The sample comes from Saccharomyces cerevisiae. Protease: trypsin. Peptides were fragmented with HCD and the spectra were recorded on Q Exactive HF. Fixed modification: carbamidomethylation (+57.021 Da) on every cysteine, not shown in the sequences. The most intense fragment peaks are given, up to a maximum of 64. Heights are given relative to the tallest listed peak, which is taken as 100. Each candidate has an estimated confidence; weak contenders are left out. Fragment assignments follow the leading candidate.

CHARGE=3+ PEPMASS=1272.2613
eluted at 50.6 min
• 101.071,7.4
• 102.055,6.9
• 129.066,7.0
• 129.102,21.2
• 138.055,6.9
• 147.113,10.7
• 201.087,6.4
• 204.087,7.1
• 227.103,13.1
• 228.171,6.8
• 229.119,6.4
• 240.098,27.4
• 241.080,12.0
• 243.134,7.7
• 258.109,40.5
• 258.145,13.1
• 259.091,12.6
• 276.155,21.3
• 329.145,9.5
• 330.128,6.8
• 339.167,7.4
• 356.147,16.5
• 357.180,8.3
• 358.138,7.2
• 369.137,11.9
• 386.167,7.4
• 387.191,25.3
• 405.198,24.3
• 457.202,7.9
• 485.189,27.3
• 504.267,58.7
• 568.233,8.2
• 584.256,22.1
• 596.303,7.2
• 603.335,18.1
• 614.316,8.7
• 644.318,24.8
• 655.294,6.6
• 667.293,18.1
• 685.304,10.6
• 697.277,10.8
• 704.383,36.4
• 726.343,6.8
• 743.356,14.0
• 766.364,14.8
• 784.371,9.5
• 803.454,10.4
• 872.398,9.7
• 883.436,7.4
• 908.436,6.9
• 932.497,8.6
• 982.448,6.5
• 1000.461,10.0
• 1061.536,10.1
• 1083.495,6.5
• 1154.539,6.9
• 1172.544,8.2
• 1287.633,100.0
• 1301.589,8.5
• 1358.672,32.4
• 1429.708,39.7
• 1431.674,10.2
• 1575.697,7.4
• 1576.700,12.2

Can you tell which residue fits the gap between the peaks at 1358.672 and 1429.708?
The interval measures 71.036 and matches alanine (A), residue mass 71.037.

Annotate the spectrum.
y11 at 1287.63, y4 at 504.27, b2 at 258.11, y13 at 1429.71, y6 at 704.38, y12 at 1358.67, b2-18 at 240.10, PEEE internal at 485.19, y3-18 at 387.19, y11(2+) at 644.32, y3 at 405.20, PEEEV internal at 584.26, y2 at 276.16, y1-18 at 129.10, y5 at 603.34, PEE internal at 356.15, b6 at 743.36, PE internal at 227.10, y2-18 at 258.15, EE internal at 259.09, b2-17 at 241.08, y1 at 147.11, PEEEVT internal at 685.30, y7 at 803.45, y9 at 1061.54, b8 at 1000.46, b7 at 872.40, DNV internal at 329.15, b5 at 614.32, y8 at 932.50, b11 at 1301.59, b3 at 357.18, b10 at 1172.54, QDNV internal at 457.20, EL internal at 243.13, b3-18 at 339.17, Imm-Q at 101.07, QEQ internal at 386.17, b5-18 at 596.30, QDN internal at 358.14, a1 at 102.06, b10-18 at 1154.54, VK internal at 228.17, AEE internal at 330.13, b8-18 at 982.45, b9-18 at 1083.50, AE internal at 201.09, EV internal at 229.12

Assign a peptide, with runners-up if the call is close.
EQVKEEEQTAEELEQEQDNVAAPEEEVTVVEEK
Match probability: 99%
Could also be: none

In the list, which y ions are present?
y1, y2, y3, y4, y5, y6, y7, y8, y9, y11, y12 and y13.

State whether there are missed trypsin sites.
It contains 1, located after K4.